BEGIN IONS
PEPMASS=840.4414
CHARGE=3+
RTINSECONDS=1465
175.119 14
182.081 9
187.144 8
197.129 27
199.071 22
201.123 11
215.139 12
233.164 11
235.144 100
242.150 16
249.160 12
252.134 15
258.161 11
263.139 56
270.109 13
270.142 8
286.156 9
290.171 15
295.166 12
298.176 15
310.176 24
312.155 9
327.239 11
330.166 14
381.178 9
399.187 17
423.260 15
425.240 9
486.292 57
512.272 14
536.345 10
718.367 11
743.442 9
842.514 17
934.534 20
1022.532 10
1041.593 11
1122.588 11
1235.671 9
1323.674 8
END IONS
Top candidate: VYLTDLLNSHQLGMPATEILYK
How sure: 90%
Mods: none; Elemental formula: C115H183N27O34S; Calculated mass: 2518.3141 Da; Share of listed intensity explained: 40%; Bond coverage: 6 of 21; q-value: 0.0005; Observed mass: 2518.302 Da; Stretches of unproven order: V1-Y2, L3-Q11, G13-E18, Y21-K22
Assigned peaks: a2 at 235.144, b2 at 263.139, y2 at 310.176, int. PATE at 399.187, y3 at 423.260, int. PATEI at 512.272, int. LTD at 330.166, y10 at 1122.588, y4 at 536.345, int. LTD-H2O at 312.155, y11 at 1235.671

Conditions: Digestion enzyme: trypsin. The instrument was Q Exactive, and the fragmentation method was HCD.